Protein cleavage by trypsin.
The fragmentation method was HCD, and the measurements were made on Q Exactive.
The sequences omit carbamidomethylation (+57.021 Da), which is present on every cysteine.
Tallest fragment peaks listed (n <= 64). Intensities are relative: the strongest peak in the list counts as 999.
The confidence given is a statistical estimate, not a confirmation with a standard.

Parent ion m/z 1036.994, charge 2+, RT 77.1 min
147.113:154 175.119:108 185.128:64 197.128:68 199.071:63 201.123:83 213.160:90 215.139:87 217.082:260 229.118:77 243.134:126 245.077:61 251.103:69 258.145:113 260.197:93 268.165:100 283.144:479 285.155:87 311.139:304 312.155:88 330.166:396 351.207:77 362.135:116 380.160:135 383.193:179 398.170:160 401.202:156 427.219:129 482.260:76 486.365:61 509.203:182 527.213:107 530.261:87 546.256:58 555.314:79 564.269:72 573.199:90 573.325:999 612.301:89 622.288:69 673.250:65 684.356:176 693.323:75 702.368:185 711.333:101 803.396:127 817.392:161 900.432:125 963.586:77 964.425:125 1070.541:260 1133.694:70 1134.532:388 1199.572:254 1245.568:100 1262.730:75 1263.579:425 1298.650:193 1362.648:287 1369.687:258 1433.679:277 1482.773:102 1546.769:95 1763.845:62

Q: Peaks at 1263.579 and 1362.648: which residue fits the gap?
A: The spacing of 99.069 matches valine (V), whose residue mass is 99.068.

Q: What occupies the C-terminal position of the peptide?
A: Lysine (K).

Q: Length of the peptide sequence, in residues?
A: Number of residues: 18.

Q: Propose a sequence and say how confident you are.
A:
  FYSELAVEGLM[Oxidation]DEPSLEK - 99%

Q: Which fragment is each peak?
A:
ion	m/z
y1	147.113
y5	573.325
y6	702.368
y7	817.392
y8	964.425
y10	1134.532
y11	1263.579
y12	1362.648
y13	1433.679
y14	1546.769
b2	311.139
b3	398.170
b4	527.213
b6	711.333
y2-H2O	258.145
y5-H2O	555.314
y6-H2O	684.356
y8-CH4SO	900.432
y9-H2O++	530.261
y10-CH4SO	1070.541
y11-CH4SO	1199.572
y11-H2O	1245.568
y12-CH4SO	1298.650
y13-CH4SO	1369.687
y14-CH4SO	1482.773
b3-H2O	380.160
b4-H2O	509.203
b5-H2O	622.288
b6-H2O	693.323
a2	283.144
LA internal	185.128
SE-H2O internal	199.071
SL internal	201.123
EL-CO internal	215.139
SE internal	217.082
VE internal	229.118
EL internal	243.134
DE internal	245.077
YS internal	251.103
SEL-H2O internal	312.155
SEL internal	330.166
SELA internal	401.202
EPSL internal	427.219

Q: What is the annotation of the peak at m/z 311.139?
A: It is b2 at m/z 311.139: the first 2 residues (FY), charge 1+.

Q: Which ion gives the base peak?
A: It is y5 at m/z 573.325: the last 5 residues (PSLEK), charge 1+.

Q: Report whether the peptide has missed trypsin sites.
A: Missed cleavages: none.